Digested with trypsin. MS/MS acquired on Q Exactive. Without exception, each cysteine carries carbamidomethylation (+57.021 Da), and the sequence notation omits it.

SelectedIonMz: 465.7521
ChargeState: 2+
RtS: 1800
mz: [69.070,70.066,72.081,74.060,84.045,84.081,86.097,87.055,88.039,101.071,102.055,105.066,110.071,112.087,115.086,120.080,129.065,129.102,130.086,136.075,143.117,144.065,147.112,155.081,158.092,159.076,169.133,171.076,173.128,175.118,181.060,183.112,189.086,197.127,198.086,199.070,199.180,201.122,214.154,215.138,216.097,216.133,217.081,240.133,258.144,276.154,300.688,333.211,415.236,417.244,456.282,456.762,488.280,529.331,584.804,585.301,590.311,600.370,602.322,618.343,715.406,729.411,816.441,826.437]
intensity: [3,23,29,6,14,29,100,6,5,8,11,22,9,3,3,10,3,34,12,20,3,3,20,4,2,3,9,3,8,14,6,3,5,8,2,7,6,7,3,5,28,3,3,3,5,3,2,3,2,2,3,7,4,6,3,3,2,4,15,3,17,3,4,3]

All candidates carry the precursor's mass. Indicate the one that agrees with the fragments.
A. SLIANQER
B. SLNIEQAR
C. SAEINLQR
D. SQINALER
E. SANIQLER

Candidate D. b and y ions matched: 2 for A, 2 for B, 2 for C, 6 for D and 3 for E.

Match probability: 99%
Annotation:
- immonium E-H2O, 84.045
- immonium L/I, 86.097
- immonium N, 87.055
- immonium Q, 101.071
- immonium E, 102.055
- immonium R-NH3, 112.087
- y1-NH3, 158.092
- y1, 175.118
- b2-H2O, 198.086
- b2-NH3, 199.070
- b2, 216.097
- y3, 417.244
- y4, 488.280
- y5-NH3, 585.301
- y5, 602.322
- y6, 715.406
- y7-NH3, 826.437